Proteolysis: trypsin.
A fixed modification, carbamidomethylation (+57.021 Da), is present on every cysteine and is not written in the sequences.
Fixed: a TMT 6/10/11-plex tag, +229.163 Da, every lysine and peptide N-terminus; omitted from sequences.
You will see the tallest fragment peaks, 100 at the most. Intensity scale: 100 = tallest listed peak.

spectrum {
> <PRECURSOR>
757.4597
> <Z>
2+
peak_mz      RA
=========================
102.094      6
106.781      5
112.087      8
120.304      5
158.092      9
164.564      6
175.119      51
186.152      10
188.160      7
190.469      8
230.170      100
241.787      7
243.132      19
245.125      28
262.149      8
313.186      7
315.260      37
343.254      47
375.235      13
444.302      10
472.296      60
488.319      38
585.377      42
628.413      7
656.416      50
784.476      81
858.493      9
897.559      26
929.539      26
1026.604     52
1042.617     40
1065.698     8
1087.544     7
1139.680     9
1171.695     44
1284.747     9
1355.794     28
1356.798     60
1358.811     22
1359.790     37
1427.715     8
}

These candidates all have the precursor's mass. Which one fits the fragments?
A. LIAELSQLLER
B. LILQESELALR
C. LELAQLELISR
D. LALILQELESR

LELAQLELISR, option C. Looking at matched b and y ions, we get 4 for A, 3 for B, 15 for C and 3 for D.

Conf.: confident
Assignments: {"112.087": "immonium R-NH3", "158.092": "y1-NH3+", "175.119": "y1+", "230.170": "cleaved tag", "243.132": "int(EL)", "245.125": "y2-NH3+", "262.149": "y2+", "313.186": "int(LAQ)", "315.260": "a1+", "343.254": "b1+", "375.235": "y3+", "444.302": "a2+", "472.296": "b2+", "488.319": "y4+", "585.377": "b3+", "656.416": "b4+", "784.476": "b5+", "858.493": "y7+", "897.559": "b6+", "929.539": "y8+", "1026.604": "b7+", "1042.617": "y9+", "1139.680": "b8+"}